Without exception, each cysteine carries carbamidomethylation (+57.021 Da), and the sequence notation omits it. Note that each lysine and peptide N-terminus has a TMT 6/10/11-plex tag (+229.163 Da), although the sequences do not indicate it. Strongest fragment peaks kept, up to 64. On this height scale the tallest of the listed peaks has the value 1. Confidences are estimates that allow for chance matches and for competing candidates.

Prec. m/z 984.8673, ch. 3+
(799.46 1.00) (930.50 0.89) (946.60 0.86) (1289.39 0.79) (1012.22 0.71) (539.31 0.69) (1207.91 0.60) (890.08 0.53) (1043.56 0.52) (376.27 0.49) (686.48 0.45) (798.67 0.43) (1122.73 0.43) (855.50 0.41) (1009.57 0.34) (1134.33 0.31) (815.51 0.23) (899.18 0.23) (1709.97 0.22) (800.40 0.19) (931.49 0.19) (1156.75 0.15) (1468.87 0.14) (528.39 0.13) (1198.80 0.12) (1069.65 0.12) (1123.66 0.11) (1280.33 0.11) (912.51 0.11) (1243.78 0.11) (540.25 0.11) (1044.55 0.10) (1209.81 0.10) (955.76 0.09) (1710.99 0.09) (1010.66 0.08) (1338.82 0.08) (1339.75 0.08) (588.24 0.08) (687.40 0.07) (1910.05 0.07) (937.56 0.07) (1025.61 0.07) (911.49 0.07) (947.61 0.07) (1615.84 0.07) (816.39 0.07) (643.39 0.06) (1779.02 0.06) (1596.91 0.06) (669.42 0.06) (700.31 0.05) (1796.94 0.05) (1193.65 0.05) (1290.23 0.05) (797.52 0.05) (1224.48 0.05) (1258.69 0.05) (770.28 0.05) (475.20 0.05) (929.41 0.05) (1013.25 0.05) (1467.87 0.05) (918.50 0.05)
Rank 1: QGLN(+0.98)GVPILSEEELSLLDEFYK
Est. probability: 95%
Competing matches: none found
Explained intensity: 93%; Bond coverage: 16 of 21; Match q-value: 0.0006; Protein: Caprin-1 (CAPRIN1, Q14444); Position in protein: 170-191; Protein's organism: Homo sapiens; Neutral mass: 2951.580 Da; Stretches of unproven order: Q1-L3, P7-I8
Annotated peaks: 376.27 is y(1) +K | 539.31 is y(2) +Y | 686.48 is y(3) +F | 815.51 is y(4) +E | 930.50 is y(5) +D | 1043.56 is y(6) +L | 1156.75 is y(7) +L | 1243.78 is y(8) +S | 528.39 is b(3) +QGL | 643.39 is b(4) +N(+0.98) | 700.31 is b(5) +G | 799.46 is b(6) +V | 1009.57 is b(8) +PI | 1122.73 is b(9) +L | 1209.81 is b(10) +S | 1596.91 is b(13) +EEE | 798.67 is b(13)(2+) | 1709.97 is b(14) +L | 855.50 is b(14)(2+) | 1796.94 is b(15) +S | 899.18 is b(15)(2+) | 1910.05 is b(16) +L | 955.76 is b(16)(2+) | 1012.22 is b(17)(2+) +L | 1069.65 is b(18)(2+) +D | 1134.33 is b(19)(2+) +E | 1207.91 is b(20)(2+) +F | 1289.39 is b(21)(2+) +Y | 669.42 is y(3)-NH3 | 797.52 is y(4)-H2O | 912.51 is y(5)-H2O | 1025.61 is y(6)-H2O | 1468.87 is y(10)-NH3 | 1779.02 is b(15)-H2O | 890.08 is b(15)-H2O(2+) | 946.60 is b(16)-H2O(2+) | 1198.80 is b(20)-H2O(2+) | 1280.33 is b(21)-H2O(2+) | 540.25 is y(2) iso1 | 687.40 is y(3) iso1 | 800.40 is b(6) iso1 | 816.39 is y(4) iso1 | 931.49 is y(5) iso1 | 1010.66 is b(8) iso1 | 1044.55 is y(6) iso1 | 1123.66 is b(9) iso1 | 1710.99 is b(14) iso1

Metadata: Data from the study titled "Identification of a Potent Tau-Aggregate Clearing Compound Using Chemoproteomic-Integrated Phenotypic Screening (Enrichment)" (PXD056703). Species sampled: Homo sapiens. Sample details: strain: SH-SY5Y; material: cell lysate; extract: streptavidin enrichment of probe-labelled proteins. Digested with trypsin. The instrument was Orbitrap Fusion Lumos, and the fragmentation method was CID. Fragment tolerance: 0.5 m/z.